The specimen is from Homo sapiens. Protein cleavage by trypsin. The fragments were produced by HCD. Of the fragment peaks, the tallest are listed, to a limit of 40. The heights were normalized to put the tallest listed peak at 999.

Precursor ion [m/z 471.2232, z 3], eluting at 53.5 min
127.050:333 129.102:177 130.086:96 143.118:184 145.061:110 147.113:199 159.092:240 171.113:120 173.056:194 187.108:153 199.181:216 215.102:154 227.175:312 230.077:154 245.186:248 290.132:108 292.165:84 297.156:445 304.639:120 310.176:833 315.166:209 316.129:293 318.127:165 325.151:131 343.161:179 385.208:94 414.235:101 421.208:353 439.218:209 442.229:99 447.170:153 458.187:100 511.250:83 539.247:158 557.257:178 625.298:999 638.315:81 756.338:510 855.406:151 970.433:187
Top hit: GDGLVDVMWEYK (0.99)
Monoisotopic mass: 1410.6490 Da | Precursor mass error: -0.8 ppm | Cleavages seen: 10 of 11 | Taxon: Homo sapiens | Order not fixed by the main ion series: G1-D2
Fragment annotation: 147.113 y(1); 310.176 y(2); 439.218 y(3); 625.298 y(4); 756.338 y(5); 855.406 y(6); 970.433 y(7); 173.056 b(2); 230.077 b(3); 343.161 b(4); 442.229 b(5); 557.257 b(6); 129.102 y(1)-H2O; 130.086 y(1)-NH3; 292.165 y(2)-H2O; 421.208 y(3)-H2O; 304.639 y(4)-NH3^2+; 325.151 b(4)-H2O; 539.247 b(6)-H2O; 638.315 b(7)-H2O; 145.061 a(2); 315.166 a(4); 414.235 a(5); 143.118 internal GL-CO; 171.113 internal GL; 187.108 internal VD-CO; 215.102 internal VD; 290.132 internal MW-CO; 316.129 internal WE; 318.127 internal MW; 385.208 internal DGLV; 447.170 internal MWE; 159.092 imm(W)